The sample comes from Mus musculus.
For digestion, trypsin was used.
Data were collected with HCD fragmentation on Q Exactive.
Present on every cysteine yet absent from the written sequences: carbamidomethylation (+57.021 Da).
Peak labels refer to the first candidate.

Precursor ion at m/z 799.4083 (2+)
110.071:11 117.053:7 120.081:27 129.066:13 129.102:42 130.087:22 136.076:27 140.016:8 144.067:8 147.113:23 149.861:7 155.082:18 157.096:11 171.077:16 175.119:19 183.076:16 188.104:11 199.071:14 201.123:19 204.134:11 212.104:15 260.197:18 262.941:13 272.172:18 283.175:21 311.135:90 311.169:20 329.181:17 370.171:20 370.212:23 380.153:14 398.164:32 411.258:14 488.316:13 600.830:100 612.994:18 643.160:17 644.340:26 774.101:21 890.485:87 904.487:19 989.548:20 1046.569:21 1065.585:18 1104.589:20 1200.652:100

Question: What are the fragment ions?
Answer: 147.113: y1 +K; 260.197: y2 +L; 488.316: y4 +EV; 890.485: y8; 989.548: y9 +V; 1046.569: y10 +G; 1200.652: y12 +PG; 600.830: y12 2+; 644.340: y13 2+ +S; 183.076: b2 +[Gln->pyro-Glu]-QA; 311.135: b3 +Q; 398.164: b4 +S; 129.102: y1-H2O; 130.087: y1-NH3; 380.153: b4-H2O; 155.082: a2; 370.171: a4; 157.096: internal GV; 212.104: internal PGG

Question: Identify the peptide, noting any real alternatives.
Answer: [Gln->pyro-Glu]-QAQSPGGVSSEVEVLK [99%]

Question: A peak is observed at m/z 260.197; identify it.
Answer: m/z 260.197: y2, the last 2 residues (LK), charge 1+.

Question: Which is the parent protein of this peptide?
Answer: Liprin-alpha-3 (Ppfia3, P60469), residues 139 to 154.